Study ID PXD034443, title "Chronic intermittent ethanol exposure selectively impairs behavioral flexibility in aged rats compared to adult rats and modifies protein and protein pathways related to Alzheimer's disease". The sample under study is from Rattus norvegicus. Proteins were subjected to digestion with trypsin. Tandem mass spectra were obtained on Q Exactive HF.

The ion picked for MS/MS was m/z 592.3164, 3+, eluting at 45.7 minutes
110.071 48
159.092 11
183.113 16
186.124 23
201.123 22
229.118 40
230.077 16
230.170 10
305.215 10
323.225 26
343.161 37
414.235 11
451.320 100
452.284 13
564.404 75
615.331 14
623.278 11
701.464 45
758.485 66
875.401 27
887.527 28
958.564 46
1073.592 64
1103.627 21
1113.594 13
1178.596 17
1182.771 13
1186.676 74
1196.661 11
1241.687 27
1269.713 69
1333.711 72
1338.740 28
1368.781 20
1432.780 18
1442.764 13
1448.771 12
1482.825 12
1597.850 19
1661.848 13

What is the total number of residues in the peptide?
A total of 13 residues.

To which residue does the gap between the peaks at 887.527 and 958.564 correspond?
Measured gap 71.037 versus residue mass 71.037: a match to alanine (A).

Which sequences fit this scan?
LDNVM[Oxidation]LDAEGHIK[TMTpro], near certain

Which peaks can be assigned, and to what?
110.071 -> immonium H, 201.123 -> a2+, 229.118 -> b2+, 230.077 -> internal DN, 305.215 -> cleaved tag, 343.161 -> b3+, 451.320 -> y1+, 564.404 -> y2+, 701.464 -> y3+, 758.485 -> y4+, 887.527 -> y5+, 958.564 -> y6+, 1073.592 -> y7+, 1186.676 -> y8+, 1269.713 -> y9-CH4SO+, 1333.711 -> y9+, 1368.781 -> y10-CH4SO+, 1432.780 -> y10+, 1482.825 -> y11-CH4SO+, 1597.850 -> y12-CH4SO+, 1661.848 -> y12+

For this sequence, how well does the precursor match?
The m/z should be 592.3158 in theory, so the error is +1.0 ppm.

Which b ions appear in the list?
b2 and b3.